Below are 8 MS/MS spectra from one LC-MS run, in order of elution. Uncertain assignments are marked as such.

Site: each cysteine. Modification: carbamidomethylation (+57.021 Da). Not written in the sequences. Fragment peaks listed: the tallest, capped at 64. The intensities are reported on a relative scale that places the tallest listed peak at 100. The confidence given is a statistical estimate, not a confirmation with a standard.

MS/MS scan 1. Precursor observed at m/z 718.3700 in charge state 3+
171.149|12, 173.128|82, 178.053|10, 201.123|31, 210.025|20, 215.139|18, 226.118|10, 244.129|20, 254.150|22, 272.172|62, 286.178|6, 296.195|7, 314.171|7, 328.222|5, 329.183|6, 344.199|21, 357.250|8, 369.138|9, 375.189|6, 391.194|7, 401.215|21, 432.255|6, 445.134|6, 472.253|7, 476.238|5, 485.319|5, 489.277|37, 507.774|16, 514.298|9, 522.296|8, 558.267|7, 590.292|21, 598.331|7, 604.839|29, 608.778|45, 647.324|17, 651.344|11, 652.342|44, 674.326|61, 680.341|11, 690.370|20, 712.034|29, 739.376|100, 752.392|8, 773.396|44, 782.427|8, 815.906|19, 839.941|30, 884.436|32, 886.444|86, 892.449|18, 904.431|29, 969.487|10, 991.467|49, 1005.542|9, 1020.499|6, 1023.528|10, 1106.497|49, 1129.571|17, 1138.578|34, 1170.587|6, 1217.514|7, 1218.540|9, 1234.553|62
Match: LTGLHETASIDKFSYGVASR with an M+1 precursor (0.99)
Elemental formula: C95H150N26O31
Calculated monoisotopic mass: 2151.0960 Da
Matched intensity: 38%
Ion assignments:
  215.139 b2
  254.150 b3-H2O
  391.194 DKF internal
  432.255 y4
  472.253 y5-NH3
  489.277 y5
  507.774 y9 2+
  522.296 b5
  651.344 b6
  652.342 y6
  680.341 y19 3+
  712.034 precursor-H2O 3+
  739.376 y7
  752.392 b7
  815.906 y15 2+
  884.436 y16 2+
  886.444 y8
  892.449 b9-H2O
  969.487 y18 2+
  1005.542 b10-H2O
  1129.571 y10
  1138.578 b11

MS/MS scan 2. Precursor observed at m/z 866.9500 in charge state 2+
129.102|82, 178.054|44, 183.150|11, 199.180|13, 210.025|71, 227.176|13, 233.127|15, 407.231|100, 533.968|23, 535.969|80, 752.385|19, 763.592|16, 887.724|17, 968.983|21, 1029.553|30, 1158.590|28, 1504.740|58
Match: KVSATSEFFQSLPYK with an M+1 precursor (0.90)
Elemental formula: C81H122N18O24
Calculated monoisotopic mass: 1730.8879 Da
Matched intensity: 46%
Ion assignments:
  129.102 y1-H2O
  407.231 y3
  1029.553 y8
  1158.590 y9
  1504.740 y13

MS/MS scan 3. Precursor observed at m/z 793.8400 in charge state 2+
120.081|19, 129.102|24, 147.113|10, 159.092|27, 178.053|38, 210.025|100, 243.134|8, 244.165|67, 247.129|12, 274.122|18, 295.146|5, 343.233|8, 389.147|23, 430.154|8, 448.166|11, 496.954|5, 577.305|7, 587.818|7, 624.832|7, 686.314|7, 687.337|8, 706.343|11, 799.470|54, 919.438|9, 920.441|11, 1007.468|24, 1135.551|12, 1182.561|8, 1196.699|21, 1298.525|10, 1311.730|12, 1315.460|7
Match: WTCMDSVEAFDPK with an M+1 precursor (0.99)
Elemental formula: C69H100N16O23S2
Calculated monoisotopic mass: 1584.6589 Da
Matched intensity: 36%
Ion assignments:
  120.081 immonium F
  129.102 y1-H2O
  147.113 y1
  159.092 immonium W
  244.165 y2
  430.154 b3-H2O
  448.166 b3
  577.305 y5
  706.343 y6
  1007.468 y9
  1298.525 y11

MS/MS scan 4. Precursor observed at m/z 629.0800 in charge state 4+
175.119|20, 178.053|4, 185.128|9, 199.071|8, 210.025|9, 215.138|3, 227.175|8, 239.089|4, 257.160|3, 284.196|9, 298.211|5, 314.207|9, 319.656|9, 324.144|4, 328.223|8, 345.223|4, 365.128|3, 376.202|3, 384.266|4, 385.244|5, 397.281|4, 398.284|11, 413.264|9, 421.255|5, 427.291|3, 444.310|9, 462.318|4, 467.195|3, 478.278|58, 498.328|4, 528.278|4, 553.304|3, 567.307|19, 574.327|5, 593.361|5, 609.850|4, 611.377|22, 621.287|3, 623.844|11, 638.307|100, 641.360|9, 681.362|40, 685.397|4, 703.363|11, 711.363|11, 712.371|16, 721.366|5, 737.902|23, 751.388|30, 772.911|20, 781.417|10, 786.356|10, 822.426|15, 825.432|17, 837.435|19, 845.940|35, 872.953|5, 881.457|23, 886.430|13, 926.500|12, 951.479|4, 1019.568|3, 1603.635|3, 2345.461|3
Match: IANWADVVTVHAVQGSDSIAGVFR with an M+1 precursor (0.75)
Ion assignments:
  175.119 y1
  185.128 b2
  421.255 y3
  478.278 y4
  781.417 b15 2+
  822.426 y16 2+
  951.479 y9

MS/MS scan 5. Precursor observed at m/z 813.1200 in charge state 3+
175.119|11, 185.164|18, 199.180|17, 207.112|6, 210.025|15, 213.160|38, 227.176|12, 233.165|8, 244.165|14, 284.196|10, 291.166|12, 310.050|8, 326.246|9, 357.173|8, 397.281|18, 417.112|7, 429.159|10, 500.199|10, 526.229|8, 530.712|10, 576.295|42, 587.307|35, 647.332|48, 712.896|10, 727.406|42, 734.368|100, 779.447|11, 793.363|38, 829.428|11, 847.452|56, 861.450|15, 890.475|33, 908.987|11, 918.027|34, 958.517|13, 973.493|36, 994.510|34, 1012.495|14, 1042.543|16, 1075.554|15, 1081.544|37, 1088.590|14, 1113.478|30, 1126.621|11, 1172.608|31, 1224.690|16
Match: VLIALSKEESATLSFISAGIDGSK with an M+1 precursor (0.90)
Elemental formula: C108H182N26O37
Calculated monoisotopic mass: 2435.3159 Da
Matched intensity: 47%
Ion assignments:
  185.164 a2
  199.180 LI-CO internal
  213.160 b2
  227.176 LI internal
  291.166 y3
  326.246 b3
  397.281 b4
  576.295 y6
  647.332 y7
  712.896 b14-H2O 2+
  734.368 y8
  829.428 y9-H2O
  847.452 y9
  994.510 y10
  1081.544 y11
  1224.690 b12-H2O

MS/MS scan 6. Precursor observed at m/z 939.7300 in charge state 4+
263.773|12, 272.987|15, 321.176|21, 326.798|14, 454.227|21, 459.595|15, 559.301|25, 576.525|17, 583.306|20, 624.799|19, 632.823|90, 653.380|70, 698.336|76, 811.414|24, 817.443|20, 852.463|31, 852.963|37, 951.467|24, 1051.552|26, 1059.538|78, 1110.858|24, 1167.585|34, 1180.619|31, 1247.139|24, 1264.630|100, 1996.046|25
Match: LLCLYKDITLHYVAPSTELEMPQEVLDYVSSK with an M+1 precursor (0.90)
Elemental formula: C170H268N38O53S2
Calculated monoisotopic mass: 3753.8885 Da
Matched intensity: 63%
Ion assignments:
  321.176 y3
  454.227 PQEV internal
  583.306 y5
  632.823 y11 2+
  698.336 y6
  811.414 y7
  852.463 b14 2+
  852.963 b14 2+ M+1
  1059.538 b18 2+
  1167.585 y10
  1180.619 b20 2+
  1264.630 y11

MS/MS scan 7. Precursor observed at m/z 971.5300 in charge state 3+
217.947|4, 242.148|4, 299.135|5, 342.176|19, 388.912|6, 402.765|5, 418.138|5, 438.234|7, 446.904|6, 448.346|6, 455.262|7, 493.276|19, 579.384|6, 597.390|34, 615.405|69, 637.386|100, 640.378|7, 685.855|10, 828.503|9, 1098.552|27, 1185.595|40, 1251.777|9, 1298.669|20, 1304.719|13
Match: QNVLFLIDQSQTLLLSGYNSAIQFAK with an M+1 precursor (0.85)
Elemental formula: C133H211N33O40
Calculated monoisotopic mass: 2910.5491 Da
Matched intensity: 34%
Ion assignments:
  342.176 b3
  438.234 b4-NH3
  455.262 b4
  493.276 y4
  828.503 b7
  1098.552 y10
  1185.595 y11
  1298.669 y12

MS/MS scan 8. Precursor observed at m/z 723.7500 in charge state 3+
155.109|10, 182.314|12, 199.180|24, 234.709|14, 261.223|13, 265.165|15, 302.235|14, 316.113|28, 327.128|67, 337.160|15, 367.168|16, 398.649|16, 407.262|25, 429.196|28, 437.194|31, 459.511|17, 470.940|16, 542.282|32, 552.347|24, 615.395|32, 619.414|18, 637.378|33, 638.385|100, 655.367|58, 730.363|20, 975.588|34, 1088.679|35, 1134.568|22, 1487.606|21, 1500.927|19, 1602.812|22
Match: ILDAEIPNDVIENIIVFLK with an M+1 precursor (0.85)
Elemental formula: C101H166N22O30
Calculated monoisotopic mass: 2167.2140 Da
Matched intensity: 42%
Ion assignments:
  199.180 a2
  316.113 DAE internal
  327.128 PND internal
  407.262 y3
  429.196 LDAE internal
  542.282 b5
  619.414 y5
  655.367 b6
  975.588 y8
  1088.679 y9

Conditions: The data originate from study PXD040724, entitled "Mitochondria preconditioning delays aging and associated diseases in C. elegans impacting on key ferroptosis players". This one is from Caenorhabditis elegans. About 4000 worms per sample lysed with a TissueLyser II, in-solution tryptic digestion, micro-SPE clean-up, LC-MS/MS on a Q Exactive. Digest: trypsin. For these measurements the instrument was Q Exactive.